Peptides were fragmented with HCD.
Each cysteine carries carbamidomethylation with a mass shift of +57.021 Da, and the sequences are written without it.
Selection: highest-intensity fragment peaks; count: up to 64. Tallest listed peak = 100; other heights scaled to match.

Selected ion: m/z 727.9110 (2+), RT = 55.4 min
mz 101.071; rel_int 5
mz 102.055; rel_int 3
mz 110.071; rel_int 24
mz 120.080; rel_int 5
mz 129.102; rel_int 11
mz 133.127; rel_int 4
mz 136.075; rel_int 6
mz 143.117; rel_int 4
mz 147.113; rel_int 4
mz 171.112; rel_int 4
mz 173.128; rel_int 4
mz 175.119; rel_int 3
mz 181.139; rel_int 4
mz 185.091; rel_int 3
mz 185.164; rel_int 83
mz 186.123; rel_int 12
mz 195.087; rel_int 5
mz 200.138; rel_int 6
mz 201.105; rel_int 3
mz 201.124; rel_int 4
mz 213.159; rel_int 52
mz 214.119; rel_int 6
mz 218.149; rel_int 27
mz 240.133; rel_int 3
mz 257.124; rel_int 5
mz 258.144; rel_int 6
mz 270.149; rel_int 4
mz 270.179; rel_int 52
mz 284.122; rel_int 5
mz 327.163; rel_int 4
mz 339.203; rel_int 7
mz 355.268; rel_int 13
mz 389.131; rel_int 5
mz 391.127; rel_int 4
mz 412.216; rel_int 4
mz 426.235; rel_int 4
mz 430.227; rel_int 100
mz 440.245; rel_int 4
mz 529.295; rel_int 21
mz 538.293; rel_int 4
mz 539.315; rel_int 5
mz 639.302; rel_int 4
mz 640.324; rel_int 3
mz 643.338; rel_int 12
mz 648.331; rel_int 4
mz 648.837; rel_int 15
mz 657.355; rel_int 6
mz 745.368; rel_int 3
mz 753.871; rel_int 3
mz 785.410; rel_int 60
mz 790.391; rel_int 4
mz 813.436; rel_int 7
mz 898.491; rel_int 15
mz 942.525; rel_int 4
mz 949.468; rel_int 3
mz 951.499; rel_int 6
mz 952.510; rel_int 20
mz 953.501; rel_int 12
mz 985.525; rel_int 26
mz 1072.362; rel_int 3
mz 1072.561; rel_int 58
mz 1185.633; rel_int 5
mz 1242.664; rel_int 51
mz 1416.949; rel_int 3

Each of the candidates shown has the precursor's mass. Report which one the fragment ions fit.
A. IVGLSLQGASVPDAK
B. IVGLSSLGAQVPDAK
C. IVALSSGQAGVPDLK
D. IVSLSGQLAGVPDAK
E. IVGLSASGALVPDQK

Final answer: B, IVGLSSLGAQVPDAK.

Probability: 99%
What each peak is: 147.113 is y1; 218.149 is y2; 430.227 is y4; 529.295 is y5; 657.355 is y6; 785.410 is y8; 898.491 is y9; 985.525 is y10; 1072.561 is y11; 1185.633 is y12; 1242.664 is y13; 213.159 is b2; 270.179 is b3; 129.102 is y1-H2O; 200.138 is y2-H2O; 201.124 is y2-NH3; 412.216 is y4-H2O; 640.324 is y6-NH3; 539.315 is b6-H2O; 185.164 is a2; 143.117 is internal GL-CO; 171.112 is internal GL; 240.133 is internal GLS-H2O; 257.124 is internal GAQ; 258.144 is internal GLS; 284.122 is internal PDA; 101.071 is imm. Q